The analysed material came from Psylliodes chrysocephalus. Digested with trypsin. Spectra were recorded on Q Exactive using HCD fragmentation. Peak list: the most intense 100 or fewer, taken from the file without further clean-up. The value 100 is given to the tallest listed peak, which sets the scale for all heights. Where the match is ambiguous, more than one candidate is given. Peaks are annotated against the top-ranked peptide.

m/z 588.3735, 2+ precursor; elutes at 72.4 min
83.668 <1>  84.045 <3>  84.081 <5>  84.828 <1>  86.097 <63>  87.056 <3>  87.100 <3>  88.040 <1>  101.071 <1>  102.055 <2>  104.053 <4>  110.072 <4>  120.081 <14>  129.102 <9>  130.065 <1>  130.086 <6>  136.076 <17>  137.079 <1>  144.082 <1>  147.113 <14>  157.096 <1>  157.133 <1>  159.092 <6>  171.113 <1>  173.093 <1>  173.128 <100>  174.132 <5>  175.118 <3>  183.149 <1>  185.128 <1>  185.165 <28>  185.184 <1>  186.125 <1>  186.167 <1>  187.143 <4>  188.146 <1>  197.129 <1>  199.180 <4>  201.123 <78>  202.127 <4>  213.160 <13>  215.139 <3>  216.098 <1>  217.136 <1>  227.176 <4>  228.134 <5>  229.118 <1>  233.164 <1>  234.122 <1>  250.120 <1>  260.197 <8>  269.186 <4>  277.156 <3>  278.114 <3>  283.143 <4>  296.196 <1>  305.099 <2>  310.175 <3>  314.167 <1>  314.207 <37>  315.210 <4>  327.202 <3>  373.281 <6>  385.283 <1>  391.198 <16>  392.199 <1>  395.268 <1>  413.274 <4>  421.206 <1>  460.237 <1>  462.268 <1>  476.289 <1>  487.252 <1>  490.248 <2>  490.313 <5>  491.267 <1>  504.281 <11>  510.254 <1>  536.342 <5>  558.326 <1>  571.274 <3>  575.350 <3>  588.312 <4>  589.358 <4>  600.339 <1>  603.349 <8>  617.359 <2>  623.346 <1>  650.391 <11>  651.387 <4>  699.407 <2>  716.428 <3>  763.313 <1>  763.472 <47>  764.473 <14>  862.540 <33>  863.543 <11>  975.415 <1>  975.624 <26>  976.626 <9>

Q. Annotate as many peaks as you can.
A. 147.11 = y1+ +K | 260.20 = y2+ +I | 373.28 = y3+ +L | 536.34 = y4+ +Y | 650.39 = y5+ +N | 763.47 = y6+ +L | 862.54 = y7+ +V | 975.62 = y8+ +L | 201.12 = b2+ +SL | 314.21 = b3+ +L | 413.27 = b4+ +V | 129.10 = y1-H2O+ | 130.09 = y1-NH3+ | 296.20 = b3-H2O+ | 395.27 = b4-H2O+ | 173.13 = a2+ | 385.28 = a4+ | 185.17 = internal LV-CO | 199.18 = internal LL-CO | 213.16 = internal LV | 227.18 = internal LL | 228.13 = internal LN | 250.12 = internal NY-CO | 277.16 = internal YL | 278.11 = internal NY | 327.20 = internal VLN | 391.20 = internal LNY | 504.28 = internal LNYL | 84.08 = K-NH3 immonium | 86.10 = L/I immonium | 87.06 = N immonium | 136.08 = Y immonium | 87.10 = L/I immonium isotope | 137.08 = Y immonium isotope | 174.13 = a2+ isotope | 186.17 = internal LV-CO isotope | 202.13 = b2+ isotope | 315.21 = b3+ isotope | 392.20 = internal LNY isotope | 764.47 = y6+ isotope | 863.54 = y7+ isotope | 976.63 = y8+ isotope

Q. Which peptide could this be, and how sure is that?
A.
  SLLVLNYLIK, probability 0.99

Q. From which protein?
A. ENTH domain-containing protein (PSYICH_LOCUS14337, A0A9P0D4Z6), residues 86 to 95; the same sequence is also encoded elsewhere (other genes: 1).

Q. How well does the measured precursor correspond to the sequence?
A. The computed m/z is 588.3735; the error is therefore -0.1 ppm.

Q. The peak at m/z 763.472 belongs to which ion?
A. m/z 763.472: y6+, the last 6 residues (LNYLIK), charge 1+.